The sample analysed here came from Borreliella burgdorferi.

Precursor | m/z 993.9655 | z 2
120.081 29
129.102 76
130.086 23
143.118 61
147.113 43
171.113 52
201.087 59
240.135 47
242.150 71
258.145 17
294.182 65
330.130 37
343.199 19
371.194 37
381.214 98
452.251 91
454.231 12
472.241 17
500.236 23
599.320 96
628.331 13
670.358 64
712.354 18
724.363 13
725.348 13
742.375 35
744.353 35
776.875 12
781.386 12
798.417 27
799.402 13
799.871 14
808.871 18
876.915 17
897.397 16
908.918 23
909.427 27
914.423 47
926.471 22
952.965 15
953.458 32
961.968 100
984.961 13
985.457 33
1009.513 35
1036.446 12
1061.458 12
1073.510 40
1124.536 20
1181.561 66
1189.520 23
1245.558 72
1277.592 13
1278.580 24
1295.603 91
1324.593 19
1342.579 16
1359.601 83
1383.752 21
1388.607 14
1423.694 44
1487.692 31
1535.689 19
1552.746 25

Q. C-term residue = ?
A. It is lysine (K).

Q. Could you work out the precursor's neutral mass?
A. Computed: 1985.916 Da. Method: (m/z − 1.00728) × 2.

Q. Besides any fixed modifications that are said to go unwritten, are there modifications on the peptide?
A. Yes. Modification list: oxidation on M10.

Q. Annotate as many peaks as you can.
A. 147.113 (y(1)), 294.182 (y(2)), 381.214 (y(3)), 452.251 (y(4)), 599.320 (y(5)), 670.358 (y(6)), 798.417 (y(7)), 926.471 (y(8)), 1073.510 (y(9)), 1245.558 (y(11)), 1359.601 (y(12)), 1487.692 (y(13)), 744.353 (y(13) 2+), 808.871 (y(14) 2+), 908.918 (y(16) 2+), 171.113 (b(2)), 242.150 (b(3)), 371.194 (b(4)), 500.236 (b(5)), 628.331 (b(6)), 742.375 (b(7)), 799.402 (b(8)), 914.423 (b(9)), 1061.458 (b(10)), 1189.520 (b(11)), 1388.607 (b(13)), 1535.689 (b(14)), 129.102 (y(1)-H2O), 130.086 (y(1)-NH3), 1009.513 (y(9)-CH4SO), 1124.536 (y(10)-CH4SO), 1181.561 (y(11)-CH4SO), 1295.603 (y(12)-CH4SO), 1342.579 (y(12)-NH3), 1423.694 (y(13)-CH4SO), 712.354 (y(13)-CH4SO 2+), 1552.746 (y(14)-CH4SO), 776.875 (y(14)-CH4SO 2+), 799.871 (y(14)-H2O 2+), 876.915 (y(16)-CH4SO 2+), 724.363 (b(7)-H2O), 725.348 (b(7)-NH3), 781.386 (b(8)-H2O), 897.397 (b(9)-NH3), 143.118 (a(2)), 343.199 (a(4)), 472.241 (a(5)), 961.968 (prec-CH4SO 2+), 984.961 (prec-H2O 2+), 985.457 (prec-NH3 2+), 201.087 (int AE), 240.135 (int EK-H2O), 258.145 (int EK), 330.130 (int AEE), 120.081 (imm. F), 909.427 (y(16) 2+ M+1)

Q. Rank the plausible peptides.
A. GIAEEKNGDM[Oxidation]QQAFASFK
Certainty: almost certain

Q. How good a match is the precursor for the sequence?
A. The calculated m/z is 993.9649, so the error is +0.6 ppm.